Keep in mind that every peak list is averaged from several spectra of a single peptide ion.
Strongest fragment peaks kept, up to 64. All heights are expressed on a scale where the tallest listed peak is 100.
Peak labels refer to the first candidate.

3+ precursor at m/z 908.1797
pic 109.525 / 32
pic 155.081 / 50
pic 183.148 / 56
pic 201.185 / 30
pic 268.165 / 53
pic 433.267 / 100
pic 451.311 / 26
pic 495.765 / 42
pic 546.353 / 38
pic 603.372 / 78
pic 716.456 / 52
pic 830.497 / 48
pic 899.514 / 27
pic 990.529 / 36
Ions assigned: 451.311 y1 +K[iTRAQ8plex] | 433.267 b1 +[iTRAQ8plex]-Q | 546.353 b2 +I | 603.372 b3 +G | 716.456 b4 +I | 830.497 b5 +N | 990.529 b6 +C[Carbamidomethyl] | 155.081 int PG | 268.165 int PGI
Leading candidate: [iTRAQ8plex]-QIGINC[Carbamidomethyl]PIVPGIMPISNYK[iTRAQ8plex] (high, 90%)
Chemical formula: C109[13C]14H204N30[15N]2O32S2; Matched intensity: 72%; Cleavages seen: 7 of 18; Protein: Methylenetetrahydrofolate reductase (NADH) 1 (MTHFR1, Q9SE60); Residues: 210-228; Residues the ladder does not order: P7-Y18

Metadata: Origin (species): Arabidopsis thaliana. Fragmentation | HCD.